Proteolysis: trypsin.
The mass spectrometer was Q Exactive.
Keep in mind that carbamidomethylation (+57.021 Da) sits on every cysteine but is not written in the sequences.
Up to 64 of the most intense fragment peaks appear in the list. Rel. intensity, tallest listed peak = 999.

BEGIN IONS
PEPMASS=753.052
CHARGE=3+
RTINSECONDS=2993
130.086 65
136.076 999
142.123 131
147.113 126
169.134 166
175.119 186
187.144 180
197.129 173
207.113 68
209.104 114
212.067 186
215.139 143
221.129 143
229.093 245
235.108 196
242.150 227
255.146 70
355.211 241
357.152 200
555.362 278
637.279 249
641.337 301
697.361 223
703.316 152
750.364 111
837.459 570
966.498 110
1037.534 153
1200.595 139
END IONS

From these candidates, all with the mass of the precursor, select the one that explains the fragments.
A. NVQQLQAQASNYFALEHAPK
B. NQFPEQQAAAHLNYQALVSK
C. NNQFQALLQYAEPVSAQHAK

C fits best. Matched b and y fragment ions: 1 for A, 1 for B and 10 for C.

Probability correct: 99%
Marked peaks: 136.076 -> Y immonium, 837.459 -> y8+, 641.337 -> y6+, 229.093 -> b2+, 355.211 -> y3+, 242.150 -> LQ internal, 357.152 -> b3+, 235.108 -> YA internal, 212.067 -> b2-NH3+, 197.129 -> PV internal, 169.134 -> PV-CO internal, 1037.534 -> y10+, 703.316 -> b6+, 1200.595 -> y11+, 147.113 -> y1+, 209.104 -> HA internal, 966.498 -> y9+, 207.113 -> YA-CO internal, 130.086 -> y1-NH3+